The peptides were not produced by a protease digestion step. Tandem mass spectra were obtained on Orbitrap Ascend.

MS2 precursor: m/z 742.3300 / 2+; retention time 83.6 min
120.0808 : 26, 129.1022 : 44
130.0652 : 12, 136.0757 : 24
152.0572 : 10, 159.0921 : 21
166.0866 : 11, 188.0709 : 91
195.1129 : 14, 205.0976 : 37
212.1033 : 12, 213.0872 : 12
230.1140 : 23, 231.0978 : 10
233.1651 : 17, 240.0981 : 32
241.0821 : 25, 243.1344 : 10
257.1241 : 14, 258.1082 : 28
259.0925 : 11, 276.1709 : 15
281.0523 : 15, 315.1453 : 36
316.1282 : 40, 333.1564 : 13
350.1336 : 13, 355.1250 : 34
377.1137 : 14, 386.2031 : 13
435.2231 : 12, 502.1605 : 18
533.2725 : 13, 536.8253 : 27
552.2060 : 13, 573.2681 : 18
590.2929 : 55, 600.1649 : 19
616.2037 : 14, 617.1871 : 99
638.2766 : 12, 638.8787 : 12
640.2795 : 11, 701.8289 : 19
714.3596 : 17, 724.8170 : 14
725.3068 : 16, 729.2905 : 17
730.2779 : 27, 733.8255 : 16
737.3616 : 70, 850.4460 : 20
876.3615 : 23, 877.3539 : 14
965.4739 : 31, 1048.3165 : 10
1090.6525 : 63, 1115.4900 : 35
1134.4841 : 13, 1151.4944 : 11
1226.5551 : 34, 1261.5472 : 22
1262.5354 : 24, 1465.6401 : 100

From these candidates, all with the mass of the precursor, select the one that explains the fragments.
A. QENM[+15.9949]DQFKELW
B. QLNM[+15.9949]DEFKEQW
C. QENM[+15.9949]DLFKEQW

C
Totals of matched b and y ions: 6 for A, 6 for B and 10 for C.

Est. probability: 99%
Identified fragments: b5-17 (617.1871); y5 (737.3616); y4 (590.2929); y2-17 (316.1282); y1 (205.0976); y2-18 (315.1453); b3-17 (355.1250); y9 (1226.5551); b2-18 (240.0981); y7 (965.4739); b2 (258.1082); b6-17 (730.2779); Imm-F (120.0808); b2-17 (241.0821); b10-17 (1262.5354); b7-18 (876.3615); a2 (230.1140); b10-18 (1261.5472); Imm-W (159.0921); y6 (850.4460); b4-17 (502.1605); y4-17 (573.2681); b6-18 (729.2905); internal FK (276.1709); b5-18 (616.2037); internal NM[+15.9949]D (377.1137); internal KEQ (386.2031); b9-17 (1134.4841); y2 (333.1564); internal FKEQ (533.2725); b9 (1151.4944); b10^2 (640.2795)